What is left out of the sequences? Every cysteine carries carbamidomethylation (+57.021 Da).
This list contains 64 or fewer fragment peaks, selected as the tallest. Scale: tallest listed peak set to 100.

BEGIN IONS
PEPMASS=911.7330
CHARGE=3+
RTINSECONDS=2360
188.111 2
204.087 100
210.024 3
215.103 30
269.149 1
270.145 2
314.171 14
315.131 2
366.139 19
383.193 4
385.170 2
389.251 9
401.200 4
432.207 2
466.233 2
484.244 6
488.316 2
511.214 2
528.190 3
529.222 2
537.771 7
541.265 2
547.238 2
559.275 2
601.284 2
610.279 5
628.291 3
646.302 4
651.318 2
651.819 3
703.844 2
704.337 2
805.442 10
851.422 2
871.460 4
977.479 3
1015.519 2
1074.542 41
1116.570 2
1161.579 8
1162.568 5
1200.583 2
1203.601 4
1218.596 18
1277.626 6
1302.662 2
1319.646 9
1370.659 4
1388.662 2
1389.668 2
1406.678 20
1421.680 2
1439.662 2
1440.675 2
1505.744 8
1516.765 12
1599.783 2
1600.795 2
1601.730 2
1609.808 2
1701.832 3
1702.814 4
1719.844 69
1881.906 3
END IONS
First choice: DVVSTGSPGDN[+1216.4229]VTIR (0.90)
Monoisotopic mass: 2732.1758 Da
Precursor error: +0.5 ppm
Explained intensity: 59%
Cleavages seen: 8 of 14
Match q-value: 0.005
Protein match: laccase (lac1, Q1W6B1)
Measured neutral mass: 2732.177 Da
Peak assignments: {"y3+": 389.251, "y4+": 488.316, "y8+": 871.460, "y10+": 1015.519, "y11+": 1116.570, "y12+": 1203.601, "y13+": 1302.662, "b2+": 215.103, "b3+": 314.171, "b4+": 401.200, "b6+": 559.275, "b7+": 646.302, "b4-H2O+": 383.193, "b5-H2O+": 484.244, "b6-H2O+": 541.265, "b7-H2O+": 628.291, "oxonium HexNAc": 204.087, "oxonium HexHexNAc": 366.139, "oxonium Hex2HexNAc": 528.190, "Y0+": 1516.765, "Y1+": 1719.844}

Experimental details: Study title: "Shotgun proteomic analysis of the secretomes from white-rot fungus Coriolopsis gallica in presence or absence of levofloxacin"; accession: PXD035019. The sample comes from Coriolopsis gallica. The sample: strain: CLBE55 (BRFM 3473); material: culture supernatant (secretome); medium: M7 medium with 300 µM CuSO4. Protease for the digest: trypsin. Instrument: Q Exactive HF.